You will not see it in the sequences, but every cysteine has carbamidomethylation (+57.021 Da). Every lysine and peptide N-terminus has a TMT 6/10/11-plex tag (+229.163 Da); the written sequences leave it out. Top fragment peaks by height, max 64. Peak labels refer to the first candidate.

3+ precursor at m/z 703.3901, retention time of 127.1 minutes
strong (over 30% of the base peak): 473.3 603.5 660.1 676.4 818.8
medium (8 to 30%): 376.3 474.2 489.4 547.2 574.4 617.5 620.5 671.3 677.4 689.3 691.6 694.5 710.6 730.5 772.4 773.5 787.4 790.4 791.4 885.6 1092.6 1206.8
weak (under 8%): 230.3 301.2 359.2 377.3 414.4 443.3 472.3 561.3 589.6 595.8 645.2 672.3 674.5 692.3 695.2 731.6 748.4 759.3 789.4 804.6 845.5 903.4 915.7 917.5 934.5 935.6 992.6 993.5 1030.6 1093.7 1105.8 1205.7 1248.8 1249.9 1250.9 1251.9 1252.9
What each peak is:
376.3	y1
377.3	y1 13C
472.3	b2
473.3	y2
474.2	y2 13C
547.2	b7++
574.4	y3
603.5	b8++
660.1	b9++
671.3	y4-H2O
689.3	y4
710.6	b10++
748.4	b4
772.4	y5-H2O
790.4	y5
791.4	y5 13C
818.8	y12++ or b12++
885.6	y6-H2O
903.4	y6
1092.6	b7
1093.7	b7 13C
1205.7	b8
Rank 1: ELEFTENIITDTPK
Reliability: 99%
Formula: C89[13C]8H156N18[15N]2O31
Monoisotopic mass: 2107.1454 Da
Intensity explained: 61%
Bond coverage: 9 of 13
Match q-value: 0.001
Organism: Paratrimastix pyriformis
Stretches of unproven order: E1-L2, E3-F4, T5-N7

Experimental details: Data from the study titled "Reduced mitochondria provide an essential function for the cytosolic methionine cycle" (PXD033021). Species of origin: Paratrimastix pyriformis. Peptides were produced with trypsin as the protease. Instrument = Orbitrap Fusion; fragmentation = CID. Low-resolution MS/MS; allow 0.5 m/z on fragment masses.